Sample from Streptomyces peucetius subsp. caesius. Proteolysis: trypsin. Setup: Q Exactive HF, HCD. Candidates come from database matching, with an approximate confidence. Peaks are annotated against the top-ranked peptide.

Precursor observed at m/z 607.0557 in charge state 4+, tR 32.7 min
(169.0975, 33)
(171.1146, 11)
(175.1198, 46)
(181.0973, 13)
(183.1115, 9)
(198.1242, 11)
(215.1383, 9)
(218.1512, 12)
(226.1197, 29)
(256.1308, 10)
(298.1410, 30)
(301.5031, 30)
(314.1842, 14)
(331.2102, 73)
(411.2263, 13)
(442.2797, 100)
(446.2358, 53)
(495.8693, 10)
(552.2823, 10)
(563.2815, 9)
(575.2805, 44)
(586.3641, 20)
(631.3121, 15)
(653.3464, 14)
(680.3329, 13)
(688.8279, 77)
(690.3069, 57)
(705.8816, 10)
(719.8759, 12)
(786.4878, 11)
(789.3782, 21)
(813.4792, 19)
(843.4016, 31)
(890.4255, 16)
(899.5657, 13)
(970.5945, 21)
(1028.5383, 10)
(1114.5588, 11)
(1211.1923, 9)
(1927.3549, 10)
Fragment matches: y1+ +R = 175.1198, y3+ +GV = 331.2102, y4+ +N[Deamidated] = 446.2358, y5+ +E = 575.2805, y6+ +D = 690.3069, y7+ +V = 789.3782, y8+ +T = 890.4255, b2+ +LT = 215.1383, b5+ +AHE = 552.2823, b6+ +Q = 680.3329, b7+ +Y = 843.4016, b13++ = 719.8759, y3-NH3+ = 314.1842, int PA = 169.0975, int IG = 171.1146, int GPT = 256.1308, int PAE = 298.1410, int PAEI = 411.2263
Peptide: LTAHEQYKPAEIGPTVDEN[Deamidated]GVR - secure
Modified residues: deamidation on N19 | Formula: C105H165N29O37 | Intensity explained: 52% | Cleavages seen: 12 of 21 | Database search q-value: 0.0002 | Residues the ladder does not order: L1-T2, A3-E5, K8-G13, G20-V21